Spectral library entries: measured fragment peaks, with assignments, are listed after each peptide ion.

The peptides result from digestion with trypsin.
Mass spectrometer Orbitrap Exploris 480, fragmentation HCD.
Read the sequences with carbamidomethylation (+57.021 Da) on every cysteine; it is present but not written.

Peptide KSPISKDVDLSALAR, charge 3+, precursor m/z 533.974
(101.071,92)
(101.108,35) [a1]
(102.055,115)
(104.053,39)
(110.071,85)
(120.081,343)
(129.066,35)
(129.103,999)
(130.087,29)
(136.076,135)
(141.103,32)
(143.118,42)
(147.114,66)
(157.098,37) [b3++]
(157.134,37)
(159.076,35)
(159.093,35)
(169.134,69)
(171.113,53)
(172.072,31)
(173.129,180)
(175.119,139) [y1]
(183.113,30)
(183.150,117)
(185.093,28)
(185.129,33)
(185.165,52)
(187.108,28)
(187.143,52)
(197.129,61)
(198.124,60) [b2-H2O]
(199.109,37) [b2-NH3]
(200.140,31)
(201.124,401)
(211.144,60)
(216.135,158) [b2]
(217.083,28)
(226.118,52)
(229.119,184)
(233.165,258)
(261.160,275)
(274.188,73)
(298.178,33) [int(SPI)]
(300.158,38)
(359.241,43) [y3]
(359.850,109)
(426.271,34) [b4]
(428.730,70)
(430.281,73) [y4]
(458.774,28)
(462.267,75) [y13+++]
(468.270,31)
(485.259,145)
(490.743,153)
(504.277,39)
(517.312,219) [y5]
(522.291,41)
(525.270,35)
(527.969,54) [precursor-H2O+++]
(528.299,189) [precursor-NH3+++]
(530.758,28)
(532.289,53)
(539.271,821)
(552.280,58)
(565.349,65)
(572.333,29)
(587.826,90) [y11++]
(588.807,159)
(594.322,65)
(629.335,31)
(630.397,124) [y6]
(631.392,32)
(636.861,46)
(644.367,31) [y12++]
(650.871,69)
(658.349,29)
(679.360,32)
(680.338,69)
(684.381,30) [y13-NH3++]
(691.377,32)
(692.382,55)
(692.895,500) [y13++]
(693.917,60)
(701.379,144)
(714.908,40)
(727.405,72)
(727.895,38) [y14-NH3++]
(736.412,268) [y14++]
(745.422,150) [y7]
(755.390,47)
(767.368,188)
(805.431,36)
(838.405,236)
(844.500,51)
(856.454,65)
(872.459,59)
(959.518,98) [y9]
(980.484,79)
(1087.615,41) [y10]
(1174.647,107) [y11]
Confidence in the match: firm, 99%

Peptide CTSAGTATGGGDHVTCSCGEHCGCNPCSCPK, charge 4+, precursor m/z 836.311
(108.376,61)
(108.413,59)
(110.071,115) [immonium H]
(114.230,69)
(114.267,68)
(114.304,46)
(116.017,58)
(125.071,109)
(129.102,48) [y1-H2O]
(131.082,86) [int(SA-CO)]
(133.043,664) [a1]
(143.081,200)
(153.066,53)
(159.076,95) [int(SA)]
(161.038,65)
(171.076,593)
(179.048,44)
(189.069,275)
(212.103,73) [int(NP)]
(216.077,76)
(217.062,60)
(226.155,56) [y2-H2O]
(234.090,935) [a2]
(244.075,217) [b2-H2O]
(244.165,259) [y2]
(262.085,977) [b2]
(299.135,50)
(313.097,59)
(314.079,51)
(317.145,68) [int(TSAG)]
(331.107,476) [b3-H2O]
(349.117,271) [b3]
(370.173,70)
(392.159,47) [a4]
(402.144,298) [b4-H2O]
(404.197,57) [y3]
(420.154,89) [b4]
(491.229,47) [y4]
(560.215,55) [b6-H2O]
(578.226,61) [b6]
(688.751,136) [y11++]
(748.312,181) [y6]
(769.615,52) [y19+++]
(809.313,71)
(809.551,45)
(816.800,57)
(821.298,52)
(823.061,44)
(823.310,74)
(823.556,57)
(827.313,117)
(827.565,178)
(827.816,235)
(828.340,144)
(828.858,60)
(830.379,55)
(831.813,219) [precursor-H2O++++]
(832.065,377) [precursor-NH3++++]
(832.316,404) [precursor-NH3++++ isotope]
(845.975,60) [y22+++]
(862.346,63) [y7]
(864.983,217) [y23+++]
(865.974,154)
(892.992,54)
(898.667,381) [y24+++]
(905.318,53) [y15++]
(916.340,45)
(922.348,387) [y25+++]
(950.353,72)
(956.032,265) [y26+++]
(963.361,45)
(969.036,159)
(975.039,890) [y27+++]
(985.331,82) [y16++]
(992.711,84)
(998.718,408) [y28+++]
(1015.721,53)
(1021.726,241)
(1027.731,999) [y29+++]
(1035.859,292) [y17++]
(1055.411,46)
(1061.412,134) [y30+++]
(1079.408,140) [y9]
(1085.398,162) [y18++]
(1153.922,122) [y19++]
(1167.922,44)
(1212.426,47)
(1239.439,131) [y10]
(1240.440,140) [y10 isotope]
(1268.458,71) [y22++]
(1269.934,46)
(1296.976,220) [y23++]
(1347.500,144) [y24++]
(1383.017,63) [y25++]
Confidence in the match: firm, 99%

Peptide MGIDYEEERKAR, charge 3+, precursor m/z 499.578
(104.053,419) [immonium M]
(116.053,11)
(129.102,29)
(136.076,22) [immonium Y]
(143.118,31) [int(GI-CO)]
(144.048,11)
(161.075,33) [a2]
(171.113,10) [int(GI)]
(173.129,11)
(175.119,40) [y1]
(189.069,102) [b2]
(265.680,15) [y4++]
(286.139,14) [int(GID)]
(302.155,16) [b3]
(330.202,32) [y5++]
(349.167,12)
(394.722,20) [y6++]
(459.244,27) [y7++]
(483.575,51)
(493.905,20) [precursor-NH3+++]
(530.352,11) [y4]
(532.262,17) [y8-NH3++]
(540.776,245) [y8++]
(589.281,11) [y9-H2O++]
(589.779,40) [y9-NH3++]
(598.289,439) [y9++]
(618.293,23)
(646.323,13) [y10-NH3++]
(649.293,24)
(654.831,208) [y10++]
(674.338,25) [y11-H2O++]
(674.830,60) [y11-NH3++]
(683.226,14)
(683.342,999) [y11++]
(688.333,36)
(697.331,14)
(698.312,22)
(698.825,20)
(710.350,10)
(1191.553,13)
Confidence in the match: firm, 99%

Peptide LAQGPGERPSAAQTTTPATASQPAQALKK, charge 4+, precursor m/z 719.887
(101.071,999) [immonium Q]
(102.055,422) [immonium E]
(120.081,198)
(129.103,549) [y1-H2O]
(147.113,136) [y1]
(157.134,491) [a2]
(159.113,174)
(169.097,99) [int(PA)]
(185.095,101)
(185.129,441) [b2]
(186.088,107) [int(QG)]
(187.108,74)
(199.072,108)
(200.103,212) [int(AQ)]
(217.082,108)
(241.081,76)
(252.133,155) [int(TPA-H2O)]
(270.145,128) [int(TPA)]
(275.209,80) [y2]
(285.120,77)
(297.156,105) [int(QPA)]
(313.188,240) [b3]
(370.211,146) [b4]
(378.243,166) [y7++]
(476.237,98)
(540.272,81)
(568.280,121)
(571.833,84) [y11++]
(582.281,83)
(590.290,106)
(618.802,146)
(623.800,77)
(632.317,123) [b13++]
(646.881,86) [y13-H2O++]
(655.877,930) [y13++]
(665.108,81)
(665.347,113)
(669.359,216)
(669.605,359)
(669.852,216)
(673.841,109) [b14-H2O++]
(674.327,234) [b14-NH3++]
(682.838,235) [b14++]
(690.342,121)
(691.336,177)
(702.355,82)
(706.404,175) [y14++]
(706.907,179) [y14++ isotope]
(710.362,123)
(710.865,149)
(711.357,135)
(711.820,95)
(714.376,100)
(714.714,172)
(716.335,75)
(724.372,75) [b15-H2O++]
(739.328,81)
(745.346,85)
(745.591,140)
(745.838,281)
(755.480,987) [y7]
(756.928,115) [y15++]
(757.446,114)
(766.378,89)
(774.894,136) [b16-H2O++]
(775.389,141) [b16-NH3++]
(783.894,78) [b16++]
(803.432,98)
(804.428,172)
(807.447,202) [y16++]
(809.397,101)
(826.914,74)
(836.452,305) [y25+++]
(837.434,130)
(847.374,277)
(849.775,125)
(855.458,614) [y26+++]
(862.413,107)
(863.406,113)
(868.445,81)
(870.428,96)
(870.929,182)
(876.202,118)
(876.406,172)
(892.466,95)
(898.145,202) [y27+++]
(921.810,94) [y28+++]
(926.441,82)
(934.446,83)
(951.470,169)
(961.455,109)
(970.579,330) [y9]
(1007.509,99)
(1008.519,217)
(1009.518,231)
(1041.614,160) [y10]
(1136.570,74) [b24-H2O++]
(1142.653,173) [y11]
(1254.612,147)
(1310.742,608) [y13]
Confidence in the match: firm, 99%

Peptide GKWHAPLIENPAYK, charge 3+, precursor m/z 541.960
(101.071,120)
(102.055,289) [immonium E]
(104.053,111)
(110.071,273) [immonium H]
(115.087,109)
(120.081,301)
(129.103,843) [y1-H2O]
(130.086,97) [y1-NH3]
(131.118,75)
(133.043,147)
(136.076,249) [immonium Y]
(141.102,96)
(143.118,87)
(147.113,169) [y1]
(158.100,80)
(169.098,110) [b2-NH3]
(175.119,158)
(183.149,88)
(187.144,91)
(195.076,115)
(200.139,330)
(203.121,399)
(213.087,123)
(228.134,209)
(231.118,134)
(241.082,271)
(246.127,122) [b4-H2O++]
(262.087,74)
(299.173,105)
(310.176,97) [y2]
(355.125,352)
(381.725,192)
(395.722,216) [b7++]
(423.187,86)
(424.140,103)
(425.150,76)
(438.266,123)
(440.213,129)
(440.922,95)
(441.265,90)
(452.266,109) [b8++]
(468.204,80)
(471.761,154)
(478.267,251) [y4]
(478.616,91)
(491.278,245)
(492.763,93)
(502.781,241)
(509.262,94) [b4]
(512.301,184)
(512.634,218)
(513.315,167)
(519.789,118)
(522.791,118) [y9++]
(532.794,184)
(533.309,114)
(537.034,135)
(537.282,152)
(537.527,79)
(540.290,385)
(554.316,79)
(559.970,186)
(560.304,235)
(565.644,818)
(565.977,999)
(573.809,87) [b10++]
(577.245,96)
(580.305,156) [b5]
(586.371,193)
(592.313,164) [y5]
(596.831,448)
(603.344,111)
(603.681,151)
(627.360,157)
(640.303,151)
(640.818,95)
(641.331,80)
(641.687,114)
(648.362,76)
(657.413,80)
(660.879,249)
(696.854,118)
(717.426,135)
(717.925,148)
(721.354,398) [y6]
(755.461,103)
(767.953,104)
(768.444,110)
(785.461,87)
(786.441,242)
(790.436,217) [b7]
(834.438,272) [y7]
(847.966,93)
(848.459,112)
(857.475,123)
(884.494,92)
(887.459,82)
(947.520,90) [y8]
(1004.558,188)
(1044.580,102) [y9]
Confidence in the match: firm, 99%